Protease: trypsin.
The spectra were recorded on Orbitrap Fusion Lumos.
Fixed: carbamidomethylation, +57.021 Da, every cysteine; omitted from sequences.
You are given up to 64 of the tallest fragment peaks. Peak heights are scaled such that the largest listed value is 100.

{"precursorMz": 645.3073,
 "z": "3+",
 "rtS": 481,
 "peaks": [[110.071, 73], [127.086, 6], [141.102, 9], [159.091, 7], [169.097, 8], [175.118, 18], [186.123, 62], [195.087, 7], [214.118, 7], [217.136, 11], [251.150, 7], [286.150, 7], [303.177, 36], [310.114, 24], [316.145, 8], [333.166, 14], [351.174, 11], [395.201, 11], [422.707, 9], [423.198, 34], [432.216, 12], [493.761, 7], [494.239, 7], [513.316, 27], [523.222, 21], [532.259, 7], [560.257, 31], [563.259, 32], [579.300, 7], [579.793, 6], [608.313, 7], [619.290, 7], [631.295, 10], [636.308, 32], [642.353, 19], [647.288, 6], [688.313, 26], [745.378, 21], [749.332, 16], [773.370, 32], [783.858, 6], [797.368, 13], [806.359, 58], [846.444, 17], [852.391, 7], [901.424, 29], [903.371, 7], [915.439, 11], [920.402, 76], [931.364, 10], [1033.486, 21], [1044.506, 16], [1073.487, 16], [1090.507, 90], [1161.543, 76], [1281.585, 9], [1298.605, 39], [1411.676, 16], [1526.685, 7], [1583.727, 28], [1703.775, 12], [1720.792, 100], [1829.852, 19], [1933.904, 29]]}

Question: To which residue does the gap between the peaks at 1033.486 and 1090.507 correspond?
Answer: The match is glycine (G): gap 57.021, residue mass 57.021.

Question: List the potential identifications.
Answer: NVHGDIHAGLNGWMEQR (0.99)

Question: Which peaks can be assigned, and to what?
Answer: 110.071: immonium H, 159.091: immonium W, 175.118: y1, 186.123: a2, 195.087: int(HG), 214.118: b2, 251.150: int(IH), 286.150: y2-NH3, 303.177: y2, 310.114: int(HGD), 333.166: b3-H2O, 351.174: b3, 422.707: b8++, 423.198: int(HGDI), 432.216: y3, 523.222: b5, 563.259: y4, 608.313: a6, 636.308: b6, 749.332: y5, 773.370: b7, 783.858: y14-NH3++, 806.359: y6, 852.391: y15-NH3++, 901.424: b9, 903.371: y7-NH3, 920.402: y7, 1033.486: y8, 1073.487: y9-NH3, 1090.507: y9, 1161.543: y10, 1281.585: y11-NH3, 1298.605: y11, 1411.676: y12, 1583.727: y14, 1703.775: y15-NH3, 1720.792: y15, 1933.904: prec

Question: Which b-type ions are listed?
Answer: b2, b3, b5, b6, b7, b8 and b9.

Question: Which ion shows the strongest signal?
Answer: The signal at m/z 1720.792 corresponds to y15, namely the last 15 residues (HGDIHAGLNGWMEQR), charge 1+.

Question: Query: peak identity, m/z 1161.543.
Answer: At m/z 1161.543 the ion is y10, which denotes the last 10 residues (AGLNGWMEQR), charge 1+.